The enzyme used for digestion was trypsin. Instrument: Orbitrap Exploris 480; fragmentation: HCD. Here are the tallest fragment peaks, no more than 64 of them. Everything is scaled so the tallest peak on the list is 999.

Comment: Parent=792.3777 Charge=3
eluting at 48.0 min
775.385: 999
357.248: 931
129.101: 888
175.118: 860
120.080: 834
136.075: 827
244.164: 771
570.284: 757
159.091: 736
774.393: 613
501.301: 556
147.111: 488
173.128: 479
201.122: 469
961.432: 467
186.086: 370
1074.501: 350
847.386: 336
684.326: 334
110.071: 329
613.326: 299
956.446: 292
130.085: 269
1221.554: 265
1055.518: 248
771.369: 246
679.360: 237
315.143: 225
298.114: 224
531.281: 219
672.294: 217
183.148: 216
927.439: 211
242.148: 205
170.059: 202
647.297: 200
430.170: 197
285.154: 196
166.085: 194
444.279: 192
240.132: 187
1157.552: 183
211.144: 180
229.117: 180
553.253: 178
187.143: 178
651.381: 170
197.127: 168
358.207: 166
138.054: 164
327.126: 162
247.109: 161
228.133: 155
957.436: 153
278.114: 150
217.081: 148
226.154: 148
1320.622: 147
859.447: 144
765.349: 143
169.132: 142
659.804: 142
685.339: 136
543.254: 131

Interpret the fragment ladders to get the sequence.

Precursor: m/z 792.3777; charge: 3+; neutral mass: 2374.111 Da.

Beginning at water plus a proton (19.018), read the y ions from the C-terminus:
y1 147.111: +128.093 = K
y2 244.164: +97.053 = P
y3 358.207: +114.043 = N
y5 570.284: +212.077 = a gap that fits D + P (order open)
y6 684.326: +114.042 = N
y7 847.386: +163.060 = Y
y8 961.432: +114.046 = N
y9 1074.501: +113.069 = L/I
y10 1221.554: +147.053 = M(+15.99)
y11 1320.622: +99.068 = V
Last y -> MH+ (whole peptide): 1054.50 = a stretch that the mass alone does not identify

Reading from the N-terminal end, the b series starts at a proton (1.007):
b2 315.143: +314.136 = a gap that fits Q + W (order open)
b3 430.170: +115.027 = D
b4 543.254: +113.084 = L/I
b5 672.294: +129.040 = E
b6 771.369: +99.075 = V
b8 956.446: +185.077 = a gap that fits A + N, or G + Q (order open)
b9 1055.518: +99.072 = V

What the steps support is [gap 314.136]DLEV[gap 185.077]VVM(ox)LNYN[gap 212.077]NPK; they leave the rest open. Leu and Ile weigh the same, so both are written L.

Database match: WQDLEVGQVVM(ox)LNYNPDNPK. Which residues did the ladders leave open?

- WQ: calculated 314.138, observed 314.136
- GQ: calculated 185.080, observed 185.077
- PD: calculated 212.080, observed 212.077
Its calculated mass is 2374.126 Da, and the precursor gives 2374.111.

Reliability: almost certain
Marked peaks:
y1-H2O 129.101
imm. Y 136.075
y2 244.164
y5 570.284
imm. W 159.091
y1 147.111
int(DL-CO) 201.122
y8 961.432
int(GQ) 186.086
y9 1074.501
y7 847.386
y6 684.326
b8 956.446
y1-NH3 130.085
y10 1221.554
b9 1055.518
b6 771.369
b2 315.143
b2-NH3 298.114
b5 672.294
b3 430.170
int(VGQ) 285.154
y10-CH4SO 1157.552
int(DL) 229.117
y5-NH3 553.253
y3 358.207
int(NPD) 327.126
int(VM(ox)) 247.109
int(QV) 228.133
int(NY) 278.114
y2-H2O 226.154
y11 1320.622
b4 543.254